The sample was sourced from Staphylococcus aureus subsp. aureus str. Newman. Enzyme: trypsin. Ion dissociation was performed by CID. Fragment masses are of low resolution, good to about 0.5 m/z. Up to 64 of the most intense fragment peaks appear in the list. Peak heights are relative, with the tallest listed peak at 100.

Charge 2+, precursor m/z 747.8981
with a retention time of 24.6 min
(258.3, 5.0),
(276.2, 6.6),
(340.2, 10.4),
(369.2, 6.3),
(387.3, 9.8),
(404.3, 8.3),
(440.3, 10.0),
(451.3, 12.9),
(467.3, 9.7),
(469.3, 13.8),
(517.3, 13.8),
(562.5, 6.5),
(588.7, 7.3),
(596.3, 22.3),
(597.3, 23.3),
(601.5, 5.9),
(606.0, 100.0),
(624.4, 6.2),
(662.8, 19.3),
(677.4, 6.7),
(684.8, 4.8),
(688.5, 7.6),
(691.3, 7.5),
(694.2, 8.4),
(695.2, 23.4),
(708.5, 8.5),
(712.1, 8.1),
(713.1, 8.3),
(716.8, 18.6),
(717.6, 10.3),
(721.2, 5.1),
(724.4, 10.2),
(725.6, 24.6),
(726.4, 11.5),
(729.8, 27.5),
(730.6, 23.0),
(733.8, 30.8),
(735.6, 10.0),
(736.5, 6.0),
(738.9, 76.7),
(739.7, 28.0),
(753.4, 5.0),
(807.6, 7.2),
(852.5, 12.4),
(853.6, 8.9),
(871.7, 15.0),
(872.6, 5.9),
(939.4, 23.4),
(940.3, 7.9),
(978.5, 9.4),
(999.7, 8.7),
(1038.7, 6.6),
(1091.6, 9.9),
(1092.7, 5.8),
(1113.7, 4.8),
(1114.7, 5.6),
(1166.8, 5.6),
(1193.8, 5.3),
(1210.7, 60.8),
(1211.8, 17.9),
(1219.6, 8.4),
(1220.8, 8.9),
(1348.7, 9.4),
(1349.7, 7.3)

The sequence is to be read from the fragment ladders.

The precursor at m/z 747.8981 with charge 2+ has a neutral mass of 1493.782 Da.

y ladder, starting at 19.018 for water plus a proton, read from the C-terminus:
y2 276.2: +257.2 = perhaps A + W, or C(+57.02) + P, or E + K/Q, or R + T (order unknown)
y3 404.3: +128.1 = K/Q
y4 517.3: +113.0 = L/I
y? 871.7: +354.4 = a gap that this step does not resolve
y? 999.7: +128.0 = K/Q
y? 1113.7: +114.0 = N
y? 1210.7: +97.0 = P
End of the y ladder to MH+: 284.1 = perhaps F + H, or H + M(+15.99), or K/Q + R (order unknown)

b ladder, read from the N-terminal end, beginning with a proton (1.007):
b? 624.4: +623.4 = a gap that this step does not resolve
b? 753.4: +129.0 = E
b? 978.5: +225.1 = perhaps K/Q + P (order unknown)
b? 1091.6: +113.1 = L/I
b? 1219.6: +128.0 = K/Q
b? 1348.7: +129.1 = E
Interval from the last b ion to the full peptide (MH+ less H2O): 128.1 = K/Q

These singly charged ions give only part of the sequence: [gap 284.1]PN(K/Q)E[gap 225.1]L(K/Q)E(K/Q). L = Leu or Ile.

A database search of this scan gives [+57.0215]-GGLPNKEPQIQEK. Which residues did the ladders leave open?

284.1: [+57.0215]-GGL, 284.148 by calculation
225.1: PQ, 225.111 by calculation
Its calculated mass is 1493.784 Da, and the precursor gives 1493.782.

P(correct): 85%
Fragment matches: {"606.0": "y10^2", "738.9": "p-H2O^2", "1210.7": "y10", "725.6": "a7 or y6-NH3", "662.8": "y11^2", "1211.8": "y10 13C", "871.7": "y7", "517.3": "y4", "735.6": "b7-H2O", "1091.6": "b10", "387.3": "y3-NH3", "978.5": "b9", "1348.7": "b12", "999.7": "y8", "1219.6": "b11", "404.3": "y3", "1349.7": "b12 13C", "276.2": "y2", "624.4": "b6", "872.6": "y7 13C", "1092.7": "b10 13C", "1193.8": "y10-NH3", "753.4": "b7", "258.3": "y2-H2O", "1113.7": "y9"}